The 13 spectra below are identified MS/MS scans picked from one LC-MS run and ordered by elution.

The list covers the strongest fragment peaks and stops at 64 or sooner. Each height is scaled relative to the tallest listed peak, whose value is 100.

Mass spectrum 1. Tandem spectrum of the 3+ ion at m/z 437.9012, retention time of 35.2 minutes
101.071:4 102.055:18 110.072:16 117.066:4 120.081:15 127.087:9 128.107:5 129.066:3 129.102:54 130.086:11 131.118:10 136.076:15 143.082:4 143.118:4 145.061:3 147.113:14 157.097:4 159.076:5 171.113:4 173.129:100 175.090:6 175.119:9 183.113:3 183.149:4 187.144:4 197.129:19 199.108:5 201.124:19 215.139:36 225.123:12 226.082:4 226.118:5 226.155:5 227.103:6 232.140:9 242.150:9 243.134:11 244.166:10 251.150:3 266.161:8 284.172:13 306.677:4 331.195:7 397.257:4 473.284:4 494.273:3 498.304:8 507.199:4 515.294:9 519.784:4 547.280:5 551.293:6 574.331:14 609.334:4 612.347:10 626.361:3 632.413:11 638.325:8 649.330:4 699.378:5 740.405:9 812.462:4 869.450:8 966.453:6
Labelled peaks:
y1 +K 147.113
y2 +H 284.172
y3 +L 397.257
y4 +T 498.304
y5 +Q 626.361
y6 +N 740.405
y7 +E 869.450
b2 +SL 201.124
y1-H2O 129.102
y1-NH3 130.086
y2-H2O 266.161
y5-NH3 609.334
y9-H2O++ 547.280
b2-H2O 183.113
a2 173.129
immonium Q 101.071
immonium E 102.055
immonium H 110.072
Putative IDs:
1. SLELENQTLHK	0.99
Cleavages seen: 8 of 10 | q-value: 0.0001 | Protein's organism: Dicentrarchus labrax | Precursor neutral mass: 1310.682 Da

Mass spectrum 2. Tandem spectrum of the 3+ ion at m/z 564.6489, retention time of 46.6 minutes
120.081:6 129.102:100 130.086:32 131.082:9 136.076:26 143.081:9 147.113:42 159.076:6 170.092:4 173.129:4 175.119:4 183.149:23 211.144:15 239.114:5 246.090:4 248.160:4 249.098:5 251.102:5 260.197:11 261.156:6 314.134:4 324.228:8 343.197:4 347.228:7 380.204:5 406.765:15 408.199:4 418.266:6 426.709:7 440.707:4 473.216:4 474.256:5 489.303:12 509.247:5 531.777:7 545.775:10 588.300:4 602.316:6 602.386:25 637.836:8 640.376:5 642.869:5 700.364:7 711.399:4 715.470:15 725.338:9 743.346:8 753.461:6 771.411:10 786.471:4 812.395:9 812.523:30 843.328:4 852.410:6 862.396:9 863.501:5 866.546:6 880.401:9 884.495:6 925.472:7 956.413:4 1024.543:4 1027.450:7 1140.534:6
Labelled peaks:
y1 +K 147.113
y2 +L 260.197
y3 +S 347.228
y4 +A 418.266
y5 +A 489.303
y6 +L 602.386
y7 +L 715.470
y8 +P 812.523
y8++ 406.765
y12++ 642.869
y13++ +H 711.399
b2 +AA 143.081
b4 +QH 408.199
b5 +T 509.247
b7 +FS 743.346
b8 +H 880.401
b8++ 440.707
b10++ +PL 545.775
b11++ +L 602.316
b12++ +A 637.836
y1-H2O 129.102
y1-NH3 130.086
b7-H2O 725.338
b8-H2O 862.396
a4 380.204
a8 852.410
int AS-CO 131.082
int AS 159.076
int PL-CO 183.149
int PL 211.144
int HT 239.114
int PLL 324.228
int LAAS 343.197
int HTFS 473.216
immonium F 120.081
Putative IDs:
1. AAQHTFSHPLLAASLK	0.90
Cleavages seen: 13 of 15 | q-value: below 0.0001 | Protein's organism: Dicentrarchus labrax | Precursor neutral mass: 1690.925 Da

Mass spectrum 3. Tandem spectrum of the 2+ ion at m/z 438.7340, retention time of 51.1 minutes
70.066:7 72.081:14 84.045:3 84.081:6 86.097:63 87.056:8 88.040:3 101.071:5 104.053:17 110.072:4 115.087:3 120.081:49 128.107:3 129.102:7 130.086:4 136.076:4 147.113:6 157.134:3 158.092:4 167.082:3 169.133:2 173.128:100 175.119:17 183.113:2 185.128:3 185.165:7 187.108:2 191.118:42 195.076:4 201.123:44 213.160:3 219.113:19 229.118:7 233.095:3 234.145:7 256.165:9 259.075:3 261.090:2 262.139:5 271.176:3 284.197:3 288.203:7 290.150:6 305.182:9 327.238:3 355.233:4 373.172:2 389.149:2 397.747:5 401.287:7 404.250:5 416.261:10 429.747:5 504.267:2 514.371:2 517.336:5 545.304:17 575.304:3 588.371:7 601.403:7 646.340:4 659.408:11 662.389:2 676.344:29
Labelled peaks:
y1 +R 175.119
y2 +L 288.203
y3 +Q 416.261
y4 +E 545.304
y5 +M 676.344
b2 +SL 201.123
y1-NH3 158.092
y2-NH3 271.176
b2-H2O 183.113
a2 173.128
int ME-CO 233.095
int ME 261.090
int MEQ 389.149
immonium E-H2O 84.045
immonium L/I 86.097
immonium Q 101.071
immonium M 104.053
Putative IDs:
1. SLMEQLR	0.98
Cleavages seen: 5 of 6 | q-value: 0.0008 | Precursor neutral mass: 875.453 Da
Apparently also in the isolation window: AFAALVASK (2+), giving y1 147.113, b2 219.113, y2 234.145, b3 290.150, y3 305.182, y4 404.250, y5 517.336, y6 588.371, y7 659.408

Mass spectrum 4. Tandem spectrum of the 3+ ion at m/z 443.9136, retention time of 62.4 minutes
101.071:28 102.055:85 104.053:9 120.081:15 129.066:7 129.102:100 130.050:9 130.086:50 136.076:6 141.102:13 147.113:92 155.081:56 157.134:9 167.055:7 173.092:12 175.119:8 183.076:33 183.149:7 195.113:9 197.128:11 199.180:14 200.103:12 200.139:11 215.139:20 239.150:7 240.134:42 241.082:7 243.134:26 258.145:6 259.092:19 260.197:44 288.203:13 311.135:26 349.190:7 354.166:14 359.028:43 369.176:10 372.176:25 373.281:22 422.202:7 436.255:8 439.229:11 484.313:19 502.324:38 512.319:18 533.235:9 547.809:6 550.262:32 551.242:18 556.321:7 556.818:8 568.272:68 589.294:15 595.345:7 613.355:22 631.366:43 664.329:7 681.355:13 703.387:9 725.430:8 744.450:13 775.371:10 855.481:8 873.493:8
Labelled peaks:
y1 +K 147.113
y2 +I 260.197
y3 +L 373.281
y4 +E 502.324
y5 +E 631.366
y6 +L 744.450
y7 +E 873.493
y1-H2O 129.102
y1-NH3 130.086
y4-H2O 484.313
y5-H2O 613.355
y7-H2O 855.481
y9-H2O++ 556.321
y9-NH3++ 556.818
b2-H2O 183.076
b3-H2O 311.135
b4-H2O 439.229
b5-H2O 568.272
b6-H2O 681.355
a1 102.055
a2 173.092
int AQ 200.103
int EL-CO 215.139
int KE-H2O 240.134
int EE-H2O 241.082
int EL 243.134
int KE 258.145
int EE 259.092
int ELE-H2O 354.166
int ELE 372.176
immonium Q 101.071
Putative IDs:
1. EAQKELEELIK	0.99
Cleavages seen: 7 of 10 | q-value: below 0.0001 | Protein's organism: Dicentrarchus labrax | Precursor neutral mass: 1328.719 Da

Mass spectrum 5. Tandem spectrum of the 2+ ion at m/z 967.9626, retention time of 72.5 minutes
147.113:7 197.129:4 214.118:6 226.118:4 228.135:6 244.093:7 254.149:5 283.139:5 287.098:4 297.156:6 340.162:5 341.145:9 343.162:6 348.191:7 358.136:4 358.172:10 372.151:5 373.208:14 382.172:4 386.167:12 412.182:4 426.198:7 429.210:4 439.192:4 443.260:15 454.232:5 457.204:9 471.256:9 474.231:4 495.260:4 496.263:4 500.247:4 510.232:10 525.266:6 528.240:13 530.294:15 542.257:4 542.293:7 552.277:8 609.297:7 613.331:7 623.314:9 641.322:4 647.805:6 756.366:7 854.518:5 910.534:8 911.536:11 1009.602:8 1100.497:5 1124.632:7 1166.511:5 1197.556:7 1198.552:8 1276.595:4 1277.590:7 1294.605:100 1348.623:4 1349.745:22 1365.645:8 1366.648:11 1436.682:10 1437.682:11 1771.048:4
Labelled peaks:
y1 +K 147.113
y5 552.277
y6 +G 609.297
y7 +F 756.366
y10 +TNE 1100.497
y11 +P 1197.556
y12 +P 1294.605
y12++ 647.805
y13 +A 1365.645
y14 +A 1436.682
b3 +IGG 228.135
b4 +D 343.162
b8 641.322
y12-H2O 1276.595
y12-NH3 1277.590
y13-NH3 1348.623
b5-H2O 382.172
b8-H2O 623.314
a8 613.331
int NE 244.093
int GGDG 287.098
y11 iso1 1198.552
y13 iso1 1366.648
y14 iso1 1437.682
Putative IDs:
1. IGGDGVAAPPTNEFGYGGQK	0.99
Cleavages seen: 11 of 19 | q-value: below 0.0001 | Precursor neutral mass: 1933.911 Da

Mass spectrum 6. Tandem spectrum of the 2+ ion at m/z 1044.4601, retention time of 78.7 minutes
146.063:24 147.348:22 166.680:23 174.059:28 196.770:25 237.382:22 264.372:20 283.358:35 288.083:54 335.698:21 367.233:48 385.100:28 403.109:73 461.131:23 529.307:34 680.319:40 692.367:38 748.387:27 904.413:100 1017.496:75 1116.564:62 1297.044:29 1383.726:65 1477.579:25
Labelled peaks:
y7 680.319
y9 +SH 904.413
y10 +L 1017.496
y11 +V 1116.564
y14 +PGL 1383.726
y14++ 692.367
b1 +[Acetyl]-M 174.059
b4 +DDG 461.131
a1 146.063
int DDG 288.083
int PGLV 367.233
int DDGD 403.109
Putative IDs:
1. [Acetyl]-MDDGDEPGLVLSHNTSSGSK	0.90
Cleavages seen: 7 of 19 | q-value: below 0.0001 | Protein's organism: Dicentrarchus labrax | Precursor neutral mass: 2086.906 Da

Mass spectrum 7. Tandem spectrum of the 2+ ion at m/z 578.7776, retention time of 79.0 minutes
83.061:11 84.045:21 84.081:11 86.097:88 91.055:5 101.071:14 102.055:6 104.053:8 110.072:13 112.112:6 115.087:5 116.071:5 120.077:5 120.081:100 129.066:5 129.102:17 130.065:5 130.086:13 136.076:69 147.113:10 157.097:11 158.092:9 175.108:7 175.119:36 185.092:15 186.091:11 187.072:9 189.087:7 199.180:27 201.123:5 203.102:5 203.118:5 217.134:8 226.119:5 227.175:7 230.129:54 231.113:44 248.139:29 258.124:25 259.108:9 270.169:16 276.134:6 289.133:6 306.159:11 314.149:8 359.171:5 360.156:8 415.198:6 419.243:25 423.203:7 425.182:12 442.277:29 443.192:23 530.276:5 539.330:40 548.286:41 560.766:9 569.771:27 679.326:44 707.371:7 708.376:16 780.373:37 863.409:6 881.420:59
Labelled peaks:
y1 +R 175.119
y2 +M 306.159
y3 +L 419.243
y4 +E 548.286
y5 +M 679.326
y6 +T 780.373
y7 +T 881.420
b2 +QF 276.134
y1-NH3 158.092
y2-NH3 289.133
y4-H2O 530.276
y7-H2O 863.409
b2-H2O 258.124
b2-NH3 259.108
b3-H2O 359.171
b3-NH3 360.156
a1 101.071
a2 248.139
precursor-H2O++ 569.771
int TT-CO 175.108
int TT-H2O 185.092
int TT 203.102
immonium E-H2O 84.045
immonium L/I 86.097
immonium E 102.055
immonium M 104.053
immonium F 120.081
Putative IDs:
1. QFTTMELMR	0.99
Cleavages seen: 7 of 8 | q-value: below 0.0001 | Protein's organism: Dicentrarchus labrax | Precursor neutral mass: 1155.541 Da

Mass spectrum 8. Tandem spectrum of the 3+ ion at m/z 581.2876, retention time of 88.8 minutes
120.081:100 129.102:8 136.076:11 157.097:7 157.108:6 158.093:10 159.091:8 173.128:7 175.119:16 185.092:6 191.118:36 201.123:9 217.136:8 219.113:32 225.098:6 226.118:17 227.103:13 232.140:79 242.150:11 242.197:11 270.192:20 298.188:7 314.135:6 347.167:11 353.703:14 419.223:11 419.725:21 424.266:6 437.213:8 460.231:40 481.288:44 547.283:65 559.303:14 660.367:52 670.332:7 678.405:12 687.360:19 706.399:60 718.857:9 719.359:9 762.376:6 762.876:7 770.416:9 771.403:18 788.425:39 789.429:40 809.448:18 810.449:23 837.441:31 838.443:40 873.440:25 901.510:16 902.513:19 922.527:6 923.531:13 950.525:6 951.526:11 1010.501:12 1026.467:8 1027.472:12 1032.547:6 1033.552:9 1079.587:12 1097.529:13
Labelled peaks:
y1 +R 175.119
y2 +G 232.140
y4 +PM 460.231
y5 +V 559.303
y6 +Q 687.360
y7 +W 873.440
y8 +H 1010.501
y9 +S 1097.529
y11++ +EL 670.332
y12++ +P 718.857
y13++ +S 762.376
b2 +FA 219.113
y1-H2O 157.108
y1-NH3 158.093
a2 191.118
int SPE 314.135
immonium F 120.081
immonium W 159.091
y12++ iso1 719.359
y13++ iso1 762.876
Putative IDs:
1. FASPELSHWQVPMGR	0.99
Cleavages seen: 11 of 14 | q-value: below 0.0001 | Protein's organism: Dicentrarchus labrax | Precursor neutral mass: 1740.841 Da

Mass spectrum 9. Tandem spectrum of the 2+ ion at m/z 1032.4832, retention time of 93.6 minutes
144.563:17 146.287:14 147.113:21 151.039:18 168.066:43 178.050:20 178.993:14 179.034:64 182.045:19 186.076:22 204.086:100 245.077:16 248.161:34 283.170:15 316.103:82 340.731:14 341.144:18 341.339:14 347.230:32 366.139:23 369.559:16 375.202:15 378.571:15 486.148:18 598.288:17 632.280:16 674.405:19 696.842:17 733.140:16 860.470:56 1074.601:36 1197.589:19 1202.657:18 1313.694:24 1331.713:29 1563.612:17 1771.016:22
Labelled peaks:
y1 +K 147.113
y2 +T 248.161
y3 +V 347.230
y6 +DLV 674.405
y8 +AD 860.470
y10 +TI 1074.601
y11 +Q 1202.657
y12 +E 1331.713
y12-H2O 1313.694
b5-H2O 486.148
Putative IDs:
1. SGDDETQEQTIADDLVVTK	0.90
Cleavages seen: 8 of 18 | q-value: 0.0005 | Precursor neutral mass: 2062.952 Da

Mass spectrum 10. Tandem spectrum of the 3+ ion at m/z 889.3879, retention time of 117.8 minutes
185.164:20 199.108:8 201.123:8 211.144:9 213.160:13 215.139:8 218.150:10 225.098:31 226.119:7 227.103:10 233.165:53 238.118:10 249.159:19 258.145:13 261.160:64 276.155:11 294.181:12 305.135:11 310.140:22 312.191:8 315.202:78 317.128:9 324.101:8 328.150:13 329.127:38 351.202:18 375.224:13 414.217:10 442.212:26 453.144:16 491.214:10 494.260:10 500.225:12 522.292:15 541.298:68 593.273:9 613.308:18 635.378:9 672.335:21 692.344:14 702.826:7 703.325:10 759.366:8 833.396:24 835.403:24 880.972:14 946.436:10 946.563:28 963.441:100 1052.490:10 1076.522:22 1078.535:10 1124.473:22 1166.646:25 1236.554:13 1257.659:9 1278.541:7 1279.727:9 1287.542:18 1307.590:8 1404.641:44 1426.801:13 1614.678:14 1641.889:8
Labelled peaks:
y2 +AK 218.150
y3 +P 315.202
y5 +PE 541.298
y6 +M 672.335
y7 +Y 835.403
y9 +C[Carbamidomethyl]E 1124.473
y10 +Y 1287.542
y13 +PTE 1614.678
b2 +VL 213.160
b5 +YC[Carbamidomethyl]G 593.273
b6 +V 692.344
b9 +C[Carbamidomethyl]SL 1052.490
y2-NH3 201.123
y8-H2O 946.436
a2 185.164
int LPT-H2O 294.181
int PTE-H2O 310.140
int LPT 312.191
int C[Carbamidomethyl]GV 317.128
int PTE 328.150
int EYC[Carbamidomethyl] 453.144
int PTEY 491.214
Putative IDs:
1. VLYC[Carbamidomethyl]GVC[Carbamidomethyl]SLPTEYC[Carbamidomethyl]EYMPEPAK	0.90
Cleavages seen: 11 of 21 | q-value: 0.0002 | Protein's organism: Dicentrarchus labrax | Precursor neutral mass: 2665.142 Da

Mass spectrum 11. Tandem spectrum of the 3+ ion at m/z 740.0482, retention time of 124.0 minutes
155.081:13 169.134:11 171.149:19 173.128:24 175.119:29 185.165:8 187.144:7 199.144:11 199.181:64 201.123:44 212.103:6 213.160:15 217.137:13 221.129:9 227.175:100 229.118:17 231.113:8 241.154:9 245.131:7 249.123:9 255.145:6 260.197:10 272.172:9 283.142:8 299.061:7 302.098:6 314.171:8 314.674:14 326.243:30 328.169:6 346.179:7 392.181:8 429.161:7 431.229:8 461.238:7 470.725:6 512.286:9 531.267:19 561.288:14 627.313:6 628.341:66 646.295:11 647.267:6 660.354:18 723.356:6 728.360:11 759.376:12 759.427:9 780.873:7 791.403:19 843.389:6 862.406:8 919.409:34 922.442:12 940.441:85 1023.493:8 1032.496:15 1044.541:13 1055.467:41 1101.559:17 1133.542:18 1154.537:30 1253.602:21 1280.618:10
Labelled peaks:
y2 +LK 260.197
y5 +GDE 561.288
y6 +V 660.354
y7 +V 759.427
y10 +PGM 1044.541
y11 +G 1101.559
b2 +IM 245.131
b3 +T 346.179
b3-H2O 328.169
a2 217.137
Putative IDs:
1. IMTFIGGPATQGPGMVVGDELK	0.90
Cleavages seen: 8 of 21 | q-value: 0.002 | Protein's organism: Dicentrarchus labrax | Precursor neutral mass: 2217.123 Da
Apparently also in the isolation window: SIFTLC[Carbamidomethyl]LDGAMPR (2+), giving y1 175.119, b2 201.123, y2 272.172, y5 531.267, y6 646.295, y7 759.376, y8 919.409, y9 1032.496, y10 1133.542, y11 1280.618

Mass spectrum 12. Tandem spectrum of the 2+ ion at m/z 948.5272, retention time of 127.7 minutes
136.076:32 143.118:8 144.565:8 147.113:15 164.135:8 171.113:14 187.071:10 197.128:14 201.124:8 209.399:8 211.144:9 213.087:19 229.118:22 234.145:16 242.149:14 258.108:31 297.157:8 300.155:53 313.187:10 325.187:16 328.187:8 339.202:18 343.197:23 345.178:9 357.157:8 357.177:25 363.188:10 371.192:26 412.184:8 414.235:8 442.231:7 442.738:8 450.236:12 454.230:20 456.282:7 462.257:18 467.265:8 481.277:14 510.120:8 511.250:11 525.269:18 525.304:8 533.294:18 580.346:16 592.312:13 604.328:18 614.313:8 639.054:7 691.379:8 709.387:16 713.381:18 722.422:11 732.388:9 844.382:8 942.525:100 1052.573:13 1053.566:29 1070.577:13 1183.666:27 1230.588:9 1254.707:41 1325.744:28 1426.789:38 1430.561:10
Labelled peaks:
y1 +K 147.113
y2 +S 234.145
y3 +E 363.188
y4 +V 462.257
y5 +A 533.294
y6 +A 604.328
y7 +Q 732.388
y9 +PL 942.525
y10 +Q 1070.577
y11 +L 1183.666
y12 +A 1254.707
y13 +A 1325.744
y14 +T 1426.789
b2 +LD 229.118
b3 +A 300.155
b4 +A 371.192
b8 713.381
y3-H2O 345.178
y10-H2O 1052.573
y10-NH3 1053.566
a2 201.124
a4 343.197
int AV-CO 143.118
int AV 171.113
int DA 187.071
int PL 211.144
int LQ 242.149
int DAA 258.108
int ALQ 313.187
int LQP 339.202
int DAAV 357.177
int PLQAA 481.277
int PLQAAV 580.346
Putative IDs:
1. LDAAVTAALQPLQAAVESK	0.99
Cleavages seen: 16 of 18 | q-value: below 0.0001 | Protein's organism: Dicentrarchus labrax | Precursor neutral mass: 1895.040 Da

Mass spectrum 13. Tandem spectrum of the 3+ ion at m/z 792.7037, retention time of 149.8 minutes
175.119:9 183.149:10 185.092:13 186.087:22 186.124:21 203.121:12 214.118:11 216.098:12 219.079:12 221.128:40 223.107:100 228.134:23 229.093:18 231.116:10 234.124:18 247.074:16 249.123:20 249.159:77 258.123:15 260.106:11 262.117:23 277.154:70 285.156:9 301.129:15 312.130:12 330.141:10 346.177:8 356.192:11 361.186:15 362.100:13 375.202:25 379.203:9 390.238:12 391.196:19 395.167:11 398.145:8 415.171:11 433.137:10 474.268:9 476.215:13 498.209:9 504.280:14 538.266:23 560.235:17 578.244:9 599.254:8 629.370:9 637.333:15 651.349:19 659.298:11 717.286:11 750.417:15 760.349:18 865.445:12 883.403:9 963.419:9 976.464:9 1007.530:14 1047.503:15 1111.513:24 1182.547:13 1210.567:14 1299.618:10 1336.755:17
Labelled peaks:
y2 +FG 223.107
b2 +IY 277.154
b3 +I 390.238
b4 +N 504.280
b5 +F 651.349
b6 +V 750.417
b7 +D 865.445
b9 +MD 1111.513
b10 +A 1182.547
a2 249.159
int ANV 285.156
int NNT-H2O 312.130
int NNT 330.141
int AANV 356.192
int NFV 361.186
int DMD 362.100
int INF 375.202
int YIN 391.196
int WNN 415.171
int DMDA 433.137
int INFV 474.268
int NFVD 476.215
int YINF 538.266
Putative IDs:
1. IYINFVDMDAANVAWNNTTFG	0.90
Cleavages seen: 9 of 20 | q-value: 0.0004 | Protein's organism: Dicentrarchus labrax | Precursor neutral mass: 2375.089 Da

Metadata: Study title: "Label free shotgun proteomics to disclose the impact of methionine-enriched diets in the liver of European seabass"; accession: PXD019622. Derived from Dicentrarchus labrax. Experimental condition: material: liver; time: 85 days of feeding. Proteins were proteolysed with trypsin. Source instrument: Q Exactive.